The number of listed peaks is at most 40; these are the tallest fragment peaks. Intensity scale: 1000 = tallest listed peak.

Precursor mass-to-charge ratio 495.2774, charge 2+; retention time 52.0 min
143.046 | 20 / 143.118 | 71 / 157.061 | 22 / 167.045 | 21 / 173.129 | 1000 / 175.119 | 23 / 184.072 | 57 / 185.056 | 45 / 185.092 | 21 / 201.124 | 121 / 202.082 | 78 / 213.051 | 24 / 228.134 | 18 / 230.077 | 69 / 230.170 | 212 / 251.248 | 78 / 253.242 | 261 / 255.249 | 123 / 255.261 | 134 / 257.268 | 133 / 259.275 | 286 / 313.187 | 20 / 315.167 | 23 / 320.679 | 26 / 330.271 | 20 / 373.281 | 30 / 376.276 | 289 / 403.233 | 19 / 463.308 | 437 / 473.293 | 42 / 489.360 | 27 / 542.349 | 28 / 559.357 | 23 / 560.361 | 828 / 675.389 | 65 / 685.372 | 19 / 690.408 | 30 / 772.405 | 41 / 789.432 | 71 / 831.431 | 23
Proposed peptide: SINDPSK[+229.1629]
Conf.: 98%
Mods: a TMT 6/10/11-plex tag on K7; Molecular formula: C39[13C]4H73N10[15N]O15; Calculated monoisotopic mass: 988.5392 Da; Mass error: +1.0 ppm; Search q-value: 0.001; Protein: Heme-binding protein 2 (MGAL_10B078642, A0A8B6H3W8); Position in protein: 223-229; Protein's organism: Mytilus galloprovincialis
Peak labels:
143.046 | 20 "none" / 143.118 | 71 "none" / 157.061 | 22 "none" / 167.045 | 21 "none" / 173.129 | 1000 "a2" / 175.119 | 23 "none" / 184.072 | 57 "none" / 185.056 | 45 "none" / 185.092 | 21 "PS internal" / 201.124 | 121 "b2" / 202.082 | 78 "ND-CO internal" / 213.051 | 24 "none" / 228.134 | 18 "IN internal" / 230.077 | 69 "ND internal" / 230.170 | 212 "intact tag" / 251.248 | 78 "none" / 253.242 | 261 "none" / 255.249 | 123 "none" / 255.261 | 134 "none" / 257.268 | 133 "none" / 259.275 | 286 "none" / 313.187 | 20 "none" / 315.167 | 23 "b3" / 320.679 | 26 "none" / 330.271 | 20 "none" / 373.281 | 30 "none" / 376.276 | 289 "y1" / 403.233 | 19 "none" / 463.308 | 437 "y2" / 473.293 | 42 "none" / 489.360 | 27 "none" / 542.349 | 28 "y3-H2O" / 559.357 | 23 "none" / 560.361 | 828 "y3" / 675.389 | 65 "y4" / 685.372 | 19 "none" / 690.408 | 30 "none" / 772.405 | 41 "y5-NH3" / 789.432 | 71 "y5" / 831.431 | 23 "none"

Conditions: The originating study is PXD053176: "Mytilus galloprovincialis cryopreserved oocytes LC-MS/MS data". Sample origin: Mytilus galloprovincialis. Recorded for this sample: material: oocytes; multiplexed conditions: seawater control, DMSO 1.5 M, ethylene glycol 1.5 M, each cryoprotectant with flash freezing or monitored slow freezing; fraction: 1. Enzyme used for proteolysis: trypsin. Mass spectrometer: LTQ Orbitrap Elite.